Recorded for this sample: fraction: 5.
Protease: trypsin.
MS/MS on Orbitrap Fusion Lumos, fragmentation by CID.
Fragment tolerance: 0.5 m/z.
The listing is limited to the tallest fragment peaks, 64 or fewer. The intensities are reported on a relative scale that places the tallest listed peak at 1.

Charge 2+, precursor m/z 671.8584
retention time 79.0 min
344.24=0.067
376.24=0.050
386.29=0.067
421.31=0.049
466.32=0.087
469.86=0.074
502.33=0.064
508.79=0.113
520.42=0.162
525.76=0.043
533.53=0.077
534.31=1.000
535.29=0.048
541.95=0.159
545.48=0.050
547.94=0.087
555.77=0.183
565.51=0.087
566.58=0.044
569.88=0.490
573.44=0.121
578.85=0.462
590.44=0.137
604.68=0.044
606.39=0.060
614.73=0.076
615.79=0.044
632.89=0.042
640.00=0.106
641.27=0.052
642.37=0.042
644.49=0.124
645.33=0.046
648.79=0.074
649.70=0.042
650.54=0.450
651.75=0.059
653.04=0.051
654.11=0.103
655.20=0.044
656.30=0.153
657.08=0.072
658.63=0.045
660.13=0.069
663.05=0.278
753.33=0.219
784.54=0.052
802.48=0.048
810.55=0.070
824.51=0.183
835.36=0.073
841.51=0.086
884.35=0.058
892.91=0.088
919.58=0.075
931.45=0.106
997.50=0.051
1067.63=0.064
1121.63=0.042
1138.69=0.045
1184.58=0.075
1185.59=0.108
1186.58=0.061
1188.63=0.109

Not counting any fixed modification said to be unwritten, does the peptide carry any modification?
Affirmative: a TMT 6/10/11-plex tag on the N-terminus.

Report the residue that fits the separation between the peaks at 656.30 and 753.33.
The difference is 97.03, which corresponds to proline (P), residue mass 97.05.

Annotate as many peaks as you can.
502.33 → y4
656.30 → y6 +PG
753.33 → y7 +P
386.29 → b1 +(+229.16)-R
533.53 → b2 +F
590.44 → b3 +G
784.54 → b5 +PP
841.51 → b6 +G
1067.63 → b8 +PE
534.31 → b8(2+)
1138.69 → b9 +A
569.88 → b9(2+)
573.44 → b3-NH3
824.51 → b6-NH3
1121.63 → b9-NH3
663.05 → precursor-H2O(2+)

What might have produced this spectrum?
(+229.16)-RFGPPGPEAW
Assignment confidence: 99%